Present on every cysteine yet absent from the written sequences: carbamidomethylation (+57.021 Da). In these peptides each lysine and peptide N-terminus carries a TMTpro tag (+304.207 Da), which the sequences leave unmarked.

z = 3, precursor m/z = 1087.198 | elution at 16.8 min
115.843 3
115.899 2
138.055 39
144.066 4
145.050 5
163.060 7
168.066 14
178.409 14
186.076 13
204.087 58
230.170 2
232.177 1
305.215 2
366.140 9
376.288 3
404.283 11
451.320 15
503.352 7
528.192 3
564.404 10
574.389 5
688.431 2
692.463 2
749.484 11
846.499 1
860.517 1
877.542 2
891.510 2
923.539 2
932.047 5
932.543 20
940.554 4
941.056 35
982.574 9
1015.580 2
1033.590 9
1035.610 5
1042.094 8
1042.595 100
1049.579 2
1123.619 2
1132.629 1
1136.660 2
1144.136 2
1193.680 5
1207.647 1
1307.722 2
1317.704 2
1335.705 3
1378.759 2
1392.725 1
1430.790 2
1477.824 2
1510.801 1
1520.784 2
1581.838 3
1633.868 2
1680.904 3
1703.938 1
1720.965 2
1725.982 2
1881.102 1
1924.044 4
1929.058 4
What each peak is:
138.055,HexNAc fragment
144.066,HexNAc fragment
168.066,HexNAc-2H2O
186.076,HexNAc-H2O
204.087,HexNAc
305.215,whole tag
366.140,HexHexNAc
376.288,a1
404.283,b1
451.320,y1
503.352,b2
528.192,Hex2HexNAc
564.404,y2
574.389,b3
688.431,b4
692.463,y3
749.484,y4
846.499,b6
860.517,y5-NH3
877.542,y5
941.056,Y0(2+)
1035.610,y7
1042.595,Y1(2+)
1132.629,b9
1136.660,y8
1144.136,Y2(2+)
1193.680,y9
1307.722,y10
1317.704,b11
1378.759,y11
1430.790,b12
1477.824,y12
1881.102,Y0
Potential peptides:
- VVAN[Glycan:HexNAc2Hex6]GTGTQGQLK, 0.90
Modifications: an N-glycan of composition HexNAc2Hex6 on N4
Molecular formula: C121[13C]14H229N21[15N]4O65
Monoisotopic mass: 3258.5733 Da
Bonds covered: 11 of 12
Residues whose order the peaks leave open: G7-T8

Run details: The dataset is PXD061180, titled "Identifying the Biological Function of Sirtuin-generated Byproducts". The sample was prepared from Homo sapiens. Sample conditions: strain: HCT116; material: cell lysate; extract: soluble fraction after 48-58 °C heat gradient; multiplexed treatments: water control, O-acetyl-ADP-ribose, ADP-ribose, nicotinamide, NAD, AMP (1 mM each). Digestion protease: trypsin. Data were collected with HCD fragmentation on Orbitrap Fusion Lumos.